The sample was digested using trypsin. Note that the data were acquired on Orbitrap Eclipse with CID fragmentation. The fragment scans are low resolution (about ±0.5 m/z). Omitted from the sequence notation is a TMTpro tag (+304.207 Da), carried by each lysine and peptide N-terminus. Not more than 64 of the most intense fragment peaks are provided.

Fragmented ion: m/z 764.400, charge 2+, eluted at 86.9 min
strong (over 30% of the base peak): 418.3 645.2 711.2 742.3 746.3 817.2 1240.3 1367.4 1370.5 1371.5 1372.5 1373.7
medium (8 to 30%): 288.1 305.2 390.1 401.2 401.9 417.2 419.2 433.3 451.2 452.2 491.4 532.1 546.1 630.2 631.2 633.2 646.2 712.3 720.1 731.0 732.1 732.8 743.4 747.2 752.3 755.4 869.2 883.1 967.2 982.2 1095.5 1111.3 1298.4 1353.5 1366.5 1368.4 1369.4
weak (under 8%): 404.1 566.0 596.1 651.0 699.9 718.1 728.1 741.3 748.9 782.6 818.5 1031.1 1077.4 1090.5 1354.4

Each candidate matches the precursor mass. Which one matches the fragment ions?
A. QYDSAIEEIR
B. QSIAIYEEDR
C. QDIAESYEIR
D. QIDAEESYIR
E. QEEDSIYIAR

A; QYDSAIEEIR. Matching b and y ions: 13 for A, 7 for B, 8 for C, 11 for D and 4 for E.

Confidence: near certain, 99%
Interpreted peaks: 288.1 (y2+); 417.2 (y3+); 433.3 (b1+); 546.1 (y4+); 596.1 (b2+); 711.2 (b3+); 712.3 (b3+ iso1); 755.4 (parent-H2O++); 817.2 (y7+); 869.2 (b5+); 982.2 (b6+); 1077.4 (y9-H2O+); 1095.5 (y9+); 1111.3 (b7+); 1240.3 (b8+); 1353.5 (b9+); 1354.4 (b9+ iso1)